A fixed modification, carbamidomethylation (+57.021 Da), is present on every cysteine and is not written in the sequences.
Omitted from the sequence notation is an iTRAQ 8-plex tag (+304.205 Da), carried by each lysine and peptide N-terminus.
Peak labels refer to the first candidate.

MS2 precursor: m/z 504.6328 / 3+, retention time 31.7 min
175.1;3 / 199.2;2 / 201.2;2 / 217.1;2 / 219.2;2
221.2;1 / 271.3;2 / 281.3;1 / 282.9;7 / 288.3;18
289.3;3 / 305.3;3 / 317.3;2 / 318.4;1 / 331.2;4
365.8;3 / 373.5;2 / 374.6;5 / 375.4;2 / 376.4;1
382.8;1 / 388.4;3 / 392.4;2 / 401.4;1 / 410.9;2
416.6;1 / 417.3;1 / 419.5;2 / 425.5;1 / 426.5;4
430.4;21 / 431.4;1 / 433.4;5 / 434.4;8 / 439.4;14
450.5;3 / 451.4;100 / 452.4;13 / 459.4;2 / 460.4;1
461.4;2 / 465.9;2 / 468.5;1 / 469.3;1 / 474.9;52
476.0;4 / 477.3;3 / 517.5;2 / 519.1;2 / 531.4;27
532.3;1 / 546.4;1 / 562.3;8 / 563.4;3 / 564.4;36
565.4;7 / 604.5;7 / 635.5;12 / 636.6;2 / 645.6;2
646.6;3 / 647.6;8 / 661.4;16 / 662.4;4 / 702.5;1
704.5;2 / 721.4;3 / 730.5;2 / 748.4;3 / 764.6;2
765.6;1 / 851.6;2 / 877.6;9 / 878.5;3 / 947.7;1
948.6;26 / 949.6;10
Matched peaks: 282.9 y2^2+, 365.8 b4-H2O^2+, 426.5 y5^2+, 430.4 b5-H2O^2+, 433.4 y1-H2O, 434.4 b1 or y1-NH3, 439.4 b5^2+, 451.4 y1, 452.4 y1 iso1, 465.9 b6-H2O^2+, 474.9 b6^2+, 562.3 b2, 563.4 b2 iso1, 564.4 y2, 565.4 y2 iso1, 635.5 y3, 636.6 y3 iso1, 661.4 b3, 662.4 b3 iso1, 748.4 b4, 764.6 y4, 765.6 y4 iso1, 877.6 b5, 878.5 b5 iso1, 948.6 b6, 949.6 b6 iso1
Hits:
  EQVSEAIK - highly likely, 90%
  EQVSEALK - less likely, 5%
Mods: only the fixed ones | Precursor mass error: -3.3 ppm | Explained intensity: 71% | Bonds covered: 6 of 7 | Stretches of unproven order: E1-Q2

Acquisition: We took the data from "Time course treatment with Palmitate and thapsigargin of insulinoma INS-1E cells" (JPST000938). The sample was sourced from Rattus rattus. Sample details: material: INS-1E insulinoma cells; strain: INS-1E. Proteolysis: trypsin. Note that the data were acquired on LTQ Orbitrap Velos with CID fragmentation. Fragments were measured at unit resolution, so match them within 0.5 m/z.